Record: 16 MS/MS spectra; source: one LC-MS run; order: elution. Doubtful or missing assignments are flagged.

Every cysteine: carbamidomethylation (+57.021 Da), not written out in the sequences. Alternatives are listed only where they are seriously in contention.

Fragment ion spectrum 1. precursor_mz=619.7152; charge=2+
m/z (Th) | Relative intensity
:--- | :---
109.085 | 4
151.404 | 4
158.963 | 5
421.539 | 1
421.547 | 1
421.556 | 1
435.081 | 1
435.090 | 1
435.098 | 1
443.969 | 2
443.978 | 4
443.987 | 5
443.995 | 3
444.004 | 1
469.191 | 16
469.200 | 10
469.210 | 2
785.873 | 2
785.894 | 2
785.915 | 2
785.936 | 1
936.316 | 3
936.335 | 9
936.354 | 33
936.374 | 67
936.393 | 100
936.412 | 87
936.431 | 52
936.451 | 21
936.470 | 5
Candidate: no reliable match
Precursor neutral mass: 1237.416 Da

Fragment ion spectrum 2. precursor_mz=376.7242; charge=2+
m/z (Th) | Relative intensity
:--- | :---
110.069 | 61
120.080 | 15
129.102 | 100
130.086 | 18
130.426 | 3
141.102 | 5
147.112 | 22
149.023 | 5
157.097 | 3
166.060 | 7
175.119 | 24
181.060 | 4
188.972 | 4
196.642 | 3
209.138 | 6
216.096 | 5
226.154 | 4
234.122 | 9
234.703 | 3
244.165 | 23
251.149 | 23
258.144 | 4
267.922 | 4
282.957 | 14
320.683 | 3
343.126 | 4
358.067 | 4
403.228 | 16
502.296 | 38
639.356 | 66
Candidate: IHAGVQK
Probability: 0.50
Precursor neutral mass: 751.434 Da
Annotation: y1-H2O+ at 129.102, y6+ at 639.356, Imm-H at 110.069, y5+ at 502.296, b2+ at 251.149, y1+ at 147.112, y1-NH3+ at 130.086, y2-NH3+ at 258.144, GV internal at 157.097

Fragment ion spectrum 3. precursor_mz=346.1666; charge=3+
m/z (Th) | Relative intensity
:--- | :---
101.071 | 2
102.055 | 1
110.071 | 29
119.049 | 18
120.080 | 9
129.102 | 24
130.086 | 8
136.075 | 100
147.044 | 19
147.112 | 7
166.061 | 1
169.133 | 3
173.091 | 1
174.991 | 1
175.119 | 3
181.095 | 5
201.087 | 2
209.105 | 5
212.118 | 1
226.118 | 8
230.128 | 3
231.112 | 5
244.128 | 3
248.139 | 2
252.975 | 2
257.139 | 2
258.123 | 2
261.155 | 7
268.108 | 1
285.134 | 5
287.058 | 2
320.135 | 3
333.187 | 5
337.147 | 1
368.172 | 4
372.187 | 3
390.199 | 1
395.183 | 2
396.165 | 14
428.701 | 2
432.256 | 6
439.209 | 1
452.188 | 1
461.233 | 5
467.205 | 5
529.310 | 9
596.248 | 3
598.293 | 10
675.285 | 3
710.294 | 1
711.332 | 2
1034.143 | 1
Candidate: YQFHAENK
Probability: 0.95
Theoretical neutral mass: 1035.4774 Da; From protein: DNA-directed RNA polymerase subunit beta' (rpoC, A0AA87NRH8); Precursor neutral mass: 1035.478 Da
Annotation: Imm-Y at 136.075, Imm-H at 110.071, y1-H2O+ at 129.102, y5+ at 598.293, Imm-F at 120.080, y1-NH3+ at 130.086, y1+ at 147.112, y2+ at 261.155, FH internal at 285.134, y4+ at 461.233, y3-H2O+ at 372.187, y2-NH3+ at 244.128, Imm-Q at 101.071, FH-CO internal at 257.139, y7-NH3++ at 428.701, AE internal at 201.087, y3+ at 390.199, HAEN internal at 452.188, AE-CO internal at 173.091, Imm-E at 102.055

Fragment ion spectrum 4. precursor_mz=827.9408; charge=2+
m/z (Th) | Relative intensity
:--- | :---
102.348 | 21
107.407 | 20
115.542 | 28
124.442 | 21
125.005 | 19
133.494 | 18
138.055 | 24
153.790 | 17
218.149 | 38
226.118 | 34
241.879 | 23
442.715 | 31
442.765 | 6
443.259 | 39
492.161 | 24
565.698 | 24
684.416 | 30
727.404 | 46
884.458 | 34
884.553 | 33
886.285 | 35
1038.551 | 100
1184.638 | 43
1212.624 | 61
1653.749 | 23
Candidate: RPVVSSTPVDSSPQAK
Probability: 0.90
Theoretical neutral mass: 1653.8686 Da; From protein: Translation initiation factor IF-2 (infB, A0AA87TFZ0); Precursor neutral mass: 1653.867 Da
Annotation: b10+ at 1038.551, b12+ at 1212.624, b7+ at 727.404, y4+ at 443.259, y2+ at 218.149

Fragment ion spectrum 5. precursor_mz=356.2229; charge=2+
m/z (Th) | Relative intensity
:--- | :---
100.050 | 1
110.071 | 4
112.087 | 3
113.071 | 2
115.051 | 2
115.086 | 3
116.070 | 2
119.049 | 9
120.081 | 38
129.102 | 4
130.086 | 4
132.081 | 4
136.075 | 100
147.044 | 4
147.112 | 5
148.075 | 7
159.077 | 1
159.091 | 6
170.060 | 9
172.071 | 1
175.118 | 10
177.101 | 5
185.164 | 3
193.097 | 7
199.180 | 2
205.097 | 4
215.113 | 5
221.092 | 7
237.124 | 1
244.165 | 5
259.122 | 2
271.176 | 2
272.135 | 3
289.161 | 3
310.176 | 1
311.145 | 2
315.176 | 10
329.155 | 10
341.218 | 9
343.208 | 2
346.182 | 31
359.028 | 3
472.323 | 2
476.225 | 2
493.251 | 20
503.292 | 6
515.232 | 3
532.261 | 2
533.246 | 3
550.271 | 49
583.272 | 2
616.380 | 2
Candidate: GSIIPPK
Probability: 0.40
Precursor neutral mass: 710.431 Da
Annotation: y3+ at 341.218, y2+ at 244.165, y1+ at 147.112, y1-H2O+ at 129.102, y1-NH3+ at 130.086
Probable co-eluting peptide: YGFGGGR (2+, m/z 357.17): y1+ at 175.118, b2+ at 221.092, y3+ at 289.161, y4+ at 346.182, y5+ at 493.251, y6+ at 550.271

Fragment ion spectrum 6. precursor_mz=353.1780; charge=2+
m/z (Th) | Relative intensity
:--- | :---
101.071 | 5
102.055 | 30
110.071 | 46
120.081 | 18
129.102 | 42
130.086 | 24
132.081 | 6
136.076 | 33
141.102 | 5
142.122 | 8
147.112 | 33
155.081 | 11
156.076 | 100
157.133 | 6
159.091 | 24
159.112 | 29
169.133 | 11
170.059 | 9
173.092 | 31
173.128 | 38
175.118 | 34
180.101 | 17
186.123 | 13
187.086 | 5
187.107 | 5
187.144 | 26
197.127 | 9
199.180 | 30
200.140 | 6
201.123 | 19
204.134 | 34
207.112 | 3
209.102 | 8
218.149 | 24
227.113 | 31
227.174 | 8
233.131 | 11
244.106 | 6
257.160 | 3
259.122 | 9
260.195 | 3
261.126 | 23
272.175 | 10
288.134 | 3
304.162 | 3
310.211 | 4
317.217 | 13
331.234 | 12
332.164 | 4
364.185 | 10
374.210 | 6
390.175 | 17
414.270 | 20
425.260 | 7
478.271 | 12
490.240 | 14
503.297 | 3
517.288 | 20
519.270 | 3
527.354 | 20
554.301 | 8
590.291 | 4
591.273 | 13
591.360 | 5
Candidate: no peptide assigned
Precursor neutral mass: 704.341 Da

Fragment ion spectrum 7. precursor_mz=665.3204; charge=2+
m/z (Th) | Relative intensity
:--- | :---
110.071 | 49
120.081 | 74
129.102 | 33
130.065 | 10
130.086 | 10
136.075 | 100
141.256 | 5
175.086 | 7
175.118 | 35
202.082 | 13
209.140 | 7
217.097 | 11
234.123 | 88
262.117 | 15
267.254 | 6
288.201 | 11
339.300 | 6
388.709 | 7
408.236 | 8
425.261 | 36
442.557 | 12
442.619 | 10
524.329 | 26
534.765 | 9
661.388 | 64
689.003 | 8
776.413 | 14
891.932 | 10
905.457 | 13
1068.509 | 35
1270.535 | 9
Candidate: NFYEDHVHIR
Probability: 0.99
Theoretical neutral mass: 1328.6262 Da; From protein: 4Fe-4S ferredoxin-type domain-containing protein (HMPREF9195_02062, A0AA87TFS3); Precursor neutral mass: 1328.626 Da
Annotation: Imm-Y at 136.075, a2+ at 234.123, Imm-F at 120.081, y5+ at 661.388, Imm-H at 110.071, y3+ at 425.261, y1+ at 175.118, y4+ at 524.329, b2+ at 262.117, y6+ at 776.413, y7+ at 905.457, y2+ at 288.201, y8++ at 534.765, y3-NH3+ at 408.236, y6++ at 388.709

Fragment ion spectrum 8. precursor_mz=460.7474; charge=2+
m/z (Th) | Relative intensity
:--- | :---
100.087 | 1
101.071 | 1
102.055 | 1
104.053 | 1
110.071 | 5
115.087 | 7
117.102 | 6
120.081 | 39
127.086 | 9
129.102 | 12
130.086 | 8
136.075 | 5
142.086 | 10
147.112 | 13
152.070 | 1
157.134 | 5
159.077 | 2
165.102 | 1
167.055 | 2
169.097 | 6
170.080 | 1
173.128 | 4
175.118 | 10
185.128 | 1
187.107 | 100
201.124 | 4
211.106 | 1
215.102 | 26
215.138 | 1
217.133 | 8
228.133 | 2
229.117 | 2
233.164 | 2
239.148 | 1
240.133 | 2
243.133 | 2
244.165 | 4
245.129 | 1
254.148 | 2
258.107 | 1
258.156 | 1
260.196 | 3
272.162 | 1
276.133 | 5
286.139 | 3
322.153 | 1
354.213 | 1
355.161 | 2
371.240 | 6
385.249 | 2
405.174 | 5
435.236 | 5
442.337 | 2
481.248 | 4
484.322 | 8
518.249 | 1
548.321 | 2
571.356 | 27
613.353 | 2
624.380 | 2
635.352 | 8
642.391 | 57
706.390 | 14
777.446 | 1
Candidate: DVASLIM[+15.9949]R
Probability: 0.99
Theoretical neutral mass: 919.4797 Da; Precursor neutral mass: 919.480 Da
Annotation: a2+ at 187.107, y6-CH4SO+ at 642.391, y5-CH4SO+ at 571.356, b2+ at 215.102, y6+ at 706.390, y1+ at 175.118, y4-CH4SO+ at 484.322, y5+ at 635.352, y3-CH4SO+ at 371.240, y3+ at 435.236, b3+ at 286.139, ASL-H2O internal at 254.148, y4+ at 548.321, b4-H2O+ at 355.161, ASL internal at 272.162, y2+ at 322.153, y2-CH4SO+ at 258.156, Imm-M at 104.053

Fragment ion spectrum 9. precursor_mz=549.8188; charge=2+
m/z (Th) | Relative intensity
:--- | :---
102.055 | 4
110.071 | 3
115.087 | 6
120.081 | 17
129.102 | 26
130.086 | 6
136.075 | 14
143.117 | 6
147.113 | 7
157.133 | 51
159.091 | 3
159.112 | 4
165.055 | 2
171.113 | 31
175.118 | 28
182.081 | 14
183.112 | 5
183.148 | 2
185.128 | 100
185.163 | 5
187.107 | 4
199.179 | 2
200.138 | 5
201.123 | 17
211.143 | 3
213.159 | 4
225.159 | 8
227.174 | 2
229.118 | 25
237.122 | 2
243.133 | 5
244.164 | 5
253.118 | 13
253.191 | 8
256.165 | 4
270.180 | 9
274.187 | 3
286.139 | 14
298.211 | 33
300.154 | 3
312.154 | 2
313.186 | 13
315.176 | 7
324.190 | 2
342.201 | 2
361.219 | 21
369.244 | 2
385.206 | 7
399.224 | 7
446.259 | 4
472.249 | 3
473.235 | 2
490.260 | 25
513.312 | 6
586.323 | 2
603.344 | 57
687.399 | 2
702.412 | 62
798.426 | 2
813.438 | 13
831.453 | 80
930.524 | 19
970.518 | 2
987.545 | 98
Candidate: unknown
Precursor neutral mass: 1097.623 Da
Part of the spectrum fits: IGVEVLESVR (2+, m/z 550.82): b2+ at 171.113, y1+ at 175.118, b3+ at 270.180, y2+ at 274.187, y3+ at 361.219, b4+ at 399.224, y4+ at 490.260, y5+ at 603.344, y6+ at 702.412, y7+ at 831.453, y8+ at 930.524, y9+ at 987.545

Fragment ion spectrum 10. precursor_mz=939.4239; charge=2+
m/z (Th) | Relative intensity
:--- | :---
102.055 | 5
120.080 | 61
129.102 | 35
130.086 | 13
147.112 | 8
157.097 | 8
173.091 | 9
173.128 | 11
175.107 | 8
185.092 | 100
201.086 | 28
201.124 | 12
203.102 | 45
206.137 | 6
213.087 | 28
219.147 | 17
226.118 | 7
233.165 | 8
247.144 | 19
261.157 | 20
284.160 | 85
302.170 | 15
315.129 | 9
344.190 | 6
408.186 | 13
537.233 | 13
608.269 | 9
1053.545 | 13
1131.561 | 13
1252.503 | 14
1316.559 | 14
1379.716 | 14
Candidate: TTVFLSDMNNFAEM[+15.9949]NK
Probability: 0.90
Theoretical neutral mass: 1876.8335 Da; Precursor neutral mass: 1876.833 Da
Annotation: b2-H2O+ at 185.092, b3-H2O+ at 284.160, Imm-F at 120.080, b2+ at 203.102, y1-H2O+ at 129.102, AE internal at 201.086, y2+ at 261.157, VF internal at 247.144, VF-CO internal at 219.147, b3+ at 302.170, y3+ at 408.186, y1-NH3+ at 130.086, y4+ at 537.233, TV internal at 201.124, TV-CO internal at 173.128, AE-CO internal at 173.091, y5+ at 608.269, y1+ at 147.112, a2+ at 175.107, y3-CH4SO+ at 344.190, Imm-E at 102.055

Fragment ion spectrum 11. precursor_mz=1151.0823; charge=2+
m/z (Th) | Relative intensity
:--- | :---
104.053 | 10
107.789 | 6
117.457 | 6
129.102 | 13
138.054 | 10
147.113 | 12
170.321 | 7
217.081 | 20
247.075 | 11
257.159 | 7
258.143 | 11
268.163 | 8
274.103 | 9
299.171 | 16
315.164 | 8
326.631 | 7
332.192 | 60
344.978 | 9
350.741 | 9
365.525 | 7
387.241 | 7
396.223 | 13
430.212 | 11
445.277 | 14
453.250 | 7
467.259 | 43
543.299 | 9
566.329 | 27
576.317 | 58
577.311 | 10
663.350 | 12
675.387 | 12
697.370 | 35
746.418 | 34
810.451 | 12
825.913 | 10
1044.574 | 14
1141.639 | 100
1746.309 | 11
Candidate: MDSEGVNSLLNPGIQAVMIGQK
Probability: 0.90
Theoretical neutral mass: 2300.1505 Da; From protein: Multiple sugar transport system substrate-binding protein (HMPREF9195_01391, A0AA87NRL8); Precursor neutral mass: 2300.150 Da
Annotation: y11+ at 1141.639, y3+ at 332.192, y5+ at 576.317, PGIQA internal at 467.259, y7+ at 746.418, PGIQAV internal at 566.329, SE internal at 217.081, GIQ internal at 299.171, y4+ at 445.277, PGIQ internal at 396.223, y1-H2O+ at 129.102, y6+ at 675.387, y1+ at 147.113, QAVM internal at 430.212, b2+ at 247.075, y2-NH3+ at 258.143, Imm-M at 104.053, SEG internal at 274.103, PGI internal at 268.163, y3-NH3+ at 315.164, y2-H2O+ at 257.159

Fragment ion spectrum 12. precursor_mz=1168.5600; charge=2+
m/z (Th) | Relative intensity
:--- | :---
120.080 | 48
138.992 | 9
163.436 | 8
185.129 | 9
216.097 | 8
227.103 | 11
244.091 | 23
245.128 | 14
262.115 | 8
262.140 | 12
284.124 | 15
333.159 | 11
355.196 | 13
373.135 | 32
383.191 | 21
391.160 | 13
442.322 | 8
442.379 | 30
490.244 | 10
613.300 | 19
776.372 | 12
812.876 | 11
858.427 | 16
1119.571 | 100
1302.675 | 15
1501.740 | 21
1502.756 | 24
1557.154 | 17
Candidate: LAFNEEMPEGVPFVNTALDDK
Probability: 0.90
Theoretical neutral mass: 2335.1042 Da; From protein: DNA-directed RNA polymerase subunit beta' (rpoC, A0AA87NRH8); Precursor neutral mass: 2335.105 Da
Annotation: y10+ at 1119.571, Imm-F at 120.080, NEE internal at 373.135, y14+ iso1 at 1502.756, NE internal at 244.091, PEGV internal at 383.191, y14+ at 1501.740, y8-NH3+ at 858.427, PEG internal at 284.124, PF internal at 245.128, FNE internal at 391.160, y2+ at 262.140, y7+ at 776.372, PE internal at 227.103, y4+ at 490.244, b2+ at 185.129, NT internal at 216.097, FN internal at 262.115

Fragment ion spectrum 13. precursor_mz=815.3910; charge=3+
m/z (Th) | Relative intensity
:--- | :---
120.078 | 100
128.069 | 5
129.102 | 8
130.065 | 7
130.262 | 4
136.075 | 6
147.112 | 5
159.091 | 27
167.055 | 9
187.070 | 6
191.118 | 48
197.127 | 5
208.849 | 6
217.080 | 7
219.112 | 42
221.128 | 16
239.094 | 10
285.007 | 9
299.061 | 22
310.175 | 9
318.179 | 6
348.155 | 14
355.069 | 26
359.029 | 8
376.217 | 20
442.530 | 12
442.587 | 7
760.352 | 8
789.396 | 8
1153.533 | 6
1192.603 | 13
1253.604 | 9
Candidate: AFELSGDTWAITFTDADNITQK
Probability: 0.90
Theoretical neutral mass: 2443.1543 Da; From protein: Ig-like domain-containing protein (HMPREF9195_01375, A0AA87TGB8); Precursor neutral mass: 2443.151 Da
Annotation: Imm-F at 120.078, a2+ at 191.118, b2+ at 219.112, Imm-W at 159.091, y3+ at 376.217, b3+ at 348.155, y11+ at 1253.604, y1-H2O+ at 129.102, y7+ at 789.396, DT internal at 217.080, DA internal at 187.070, y1+ at 147.112

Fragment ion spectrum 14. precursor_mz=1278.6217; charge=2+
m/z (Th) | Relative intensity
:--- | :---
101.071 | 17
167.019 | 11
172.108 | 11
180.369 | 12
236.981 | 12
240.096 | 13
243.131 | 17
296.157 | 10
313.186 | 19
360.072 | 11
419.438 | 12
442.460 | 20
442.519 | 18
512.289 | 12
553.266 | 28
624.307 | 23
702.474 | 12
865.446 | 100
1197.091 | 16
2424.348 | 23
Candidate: QALEQLGFTSMEQLDGAIATGYGR
Probability: 0.60
Precursor neutral mass: 2555.229 Da
Annotation: y9+ at 865.446, y5+ at 553.266, y6+ at 624.307, b3+ at 313.186, a1+ at 101.071, a2+ at 172.108, b3-NH3+ at 296.157

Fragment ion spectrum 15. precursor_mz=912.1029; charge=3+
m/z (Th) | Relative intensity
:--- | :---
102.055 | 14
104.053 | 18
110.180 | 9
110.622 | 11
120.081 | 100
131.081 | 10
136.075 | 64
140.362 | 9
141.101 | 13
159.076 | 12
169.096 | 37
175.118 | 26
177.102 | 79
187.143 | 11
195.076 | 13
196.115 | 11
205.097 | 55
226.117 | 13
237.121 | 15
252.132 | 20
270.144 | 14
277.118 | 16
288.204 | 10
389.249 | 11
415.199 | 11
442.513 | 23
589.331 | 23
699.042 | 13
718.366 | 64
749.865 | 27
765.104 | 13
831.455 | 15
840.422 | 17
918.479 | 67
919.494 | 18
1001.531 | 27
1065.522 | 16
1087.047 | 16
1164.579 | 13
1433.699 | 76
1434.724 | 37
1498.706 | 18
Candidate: GFESVSAEISMVPATYM[+15.9949]SLEAETIR
Probability: 0.90
Theoretical neutral mass: 2733.2877 Da; From protein: Probable transcriptional regulatory protein HMPREF9195_01313 (HMPREF9195_01313, A0AA87TEU5); Precursor neutral mass: 2733.287 Da
Annotation: Imm-F at 120.081, a2+ at 177.102, y8+ at 918.479, y6+ at 718.366, Imm-Y at 136.075, b2+ at 205.097, PA internal at 169.096, y1+ at 175.118, y5+ at 589.331, PAT-H2O internal at 252.132, Imm-M at 104.053, y9+ at 1065.522, FE internal at 277.118, y7+ at 831.455, PAT internal at 270.144, Imm-E at 102.055, y10-CH4SO+ at 1164.579, PA-CO internal at 141.101, SA internal at 159.076, y3+ at 389.249, SMVP internal at 415.199, SA-CO internal at 131.081, y2+ at 288.204

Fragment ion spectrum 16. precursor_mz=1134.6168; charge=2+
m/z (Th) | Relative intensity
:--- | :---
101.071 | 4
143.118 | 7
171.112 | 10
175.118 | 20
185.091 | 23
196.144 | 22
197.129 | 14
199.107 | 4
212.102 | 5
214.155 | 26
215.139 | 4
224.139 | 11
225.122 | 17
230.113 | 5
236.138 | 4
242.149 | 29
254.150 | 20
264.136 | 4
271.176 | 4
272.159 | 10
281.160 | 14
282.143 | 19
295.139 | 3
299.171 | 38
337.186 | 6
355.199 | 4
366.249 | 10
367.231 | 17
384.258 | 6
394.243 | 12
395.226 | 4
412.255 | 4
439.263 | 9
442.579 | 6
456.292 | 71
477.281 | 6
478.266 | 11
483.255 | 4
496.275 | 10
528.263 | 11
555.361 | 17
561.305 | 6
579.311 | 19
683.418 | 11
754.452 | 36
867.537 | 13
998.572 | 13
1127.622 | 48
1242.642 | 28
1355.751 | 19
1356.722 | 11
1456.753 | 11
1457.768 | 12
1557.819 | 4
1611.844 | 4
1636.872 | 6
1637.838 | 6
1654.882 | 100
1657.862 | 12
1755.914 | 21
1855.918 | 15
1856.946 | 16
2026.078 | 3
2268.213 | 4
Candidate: QLGLTTPTTLDEMIAQVPAIR
Probability: 0.99
Theoretical neutral mass: 2267.2195 Da; From protein: Multiple sugar transport system substrate-binding protein (HMPREF9195_01391, A0AA87NRL8); Precursor neutral mass: 2267.219 Da
Annotation: y15+ at 1654.882, y4+ at 456.292, y10+ at 1127.622, b3+ at 299.171, y7+ at 754.452, b2+ at 242.149, y11+ at 1242.642, a2+ at 214.155, y16+ at 1755.914, y1+ at 175.118, GLT-H2O internal at 254.150, b3-NH3+ at 282.143, b2-NH3+ at 225.122, y5+ at 555.361, VP internal at 197.129, b3-H2O+ at 281.160, y9+ at 998.572, y8+ at 867.537, b4-H2O+ at 394.243, b2-H2O+ at 224.139, PTTLD internal at 528.263, y6+ at 683.418, b5-NH3+ at 496.275, LG internal at 171.112, GLT internal at 272.159, y4-NH3+ at 439.263, LG-CO internal at 143.118, y15-H2O+ at 1636.872, y15-NH3+ at 1637.838, a4+ at 384.258, y14+ at 1557.819, b4+ at 412.255, b4-NH3+ at 395.226, TP internal at 199.107, a1+ at 101.071, precursor+ at 2268.213, LT internal at 215.139, a3+ at 271.176

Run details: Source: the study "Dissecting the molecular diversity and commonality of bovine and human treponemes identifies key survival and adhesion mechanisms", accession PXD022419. Recorded for this sample: material: cell pellet. Cleavage enzyme: trypsin. Mass spectrometer: Q Exactive.